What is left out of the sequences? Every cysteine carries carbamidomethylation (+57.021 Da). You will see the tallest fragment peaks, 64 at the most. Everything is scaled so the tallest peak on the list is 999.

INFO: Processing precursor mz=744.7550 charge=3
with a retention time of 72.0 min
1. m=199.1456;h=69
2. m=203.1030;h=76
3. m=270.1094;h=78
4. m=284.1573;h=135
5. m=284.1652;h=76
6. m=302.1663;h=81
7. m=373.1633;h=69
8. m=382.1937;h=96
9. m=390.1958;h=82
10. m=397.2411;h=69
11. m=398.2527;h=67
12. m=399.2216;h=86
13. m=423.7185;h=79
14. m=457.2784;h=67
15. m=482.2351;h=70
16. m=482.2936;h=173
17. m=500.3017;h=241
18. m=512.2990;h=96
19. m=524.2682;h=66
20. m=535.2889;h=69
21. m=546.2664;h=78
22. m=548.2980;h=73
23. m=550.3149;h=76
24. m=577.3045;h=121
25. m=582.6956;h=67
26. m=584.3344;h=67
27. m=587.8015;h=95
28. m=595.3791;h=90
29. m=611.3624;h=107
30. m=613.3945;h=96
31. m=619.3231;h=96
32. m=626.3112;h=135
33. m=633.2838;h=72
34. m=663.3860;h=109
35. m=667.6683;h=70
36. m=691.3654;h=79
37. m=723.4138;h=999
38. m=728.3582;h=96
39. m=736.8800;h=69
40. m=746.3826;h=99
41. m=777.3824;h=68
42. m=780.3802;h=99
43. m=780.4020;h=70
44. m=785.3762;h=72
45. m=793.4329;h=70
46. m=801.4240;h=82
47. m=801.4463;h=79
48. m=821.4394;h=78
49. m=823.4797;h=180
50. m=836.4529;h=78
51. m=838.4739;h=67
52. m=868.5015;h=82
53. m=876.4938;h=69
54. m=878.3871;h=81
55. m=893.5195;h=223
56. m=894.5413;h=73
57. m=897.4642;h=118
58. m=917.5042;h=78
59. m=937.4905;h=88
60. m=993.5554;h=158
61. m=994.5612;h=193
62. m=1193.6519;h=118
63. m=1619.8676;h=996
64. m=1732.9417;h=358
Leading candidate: TTVVVIPDTLQATAVPQTLHK
P(correct): 0.90
Modifications: none | Chemical formula: C100H170N26O31 | Monoisotopic mass: 2231.2525 Da | Error: -4.2 ppm | Bonds covered: 9 of 20 | Source protein: Immunoglobulin superfamily member 3 (IGSF3, F1MJ00) | Location: 137-157 | Observed mass: 2231.243 Da
Interpreted peaks: 284.1652 y2, 723.4138 y6, 893.5195 y8, 994.5612 y9, 1193.6519 y11, 1619.8676 y15, 1732.9417 y16, 203.1030 b2, 302.1663 b3, 500.3017 b5, 613.3945 b6, 876.4938 y8-NH3, 801.4463 y15-H2O²⁺, 284.1573 b3-H2O, 482.2936 b5-H2O, 595.3791 b6-H2O, 577.3045 int PQTLH, 626.3112 int PDTLQA

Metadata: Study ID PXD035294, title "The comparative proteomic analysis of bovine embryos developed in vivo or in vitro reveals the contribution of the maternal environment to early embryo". Sample origin: Bos taurus. The sample was digested using trypsin. Spectra from timsTOF.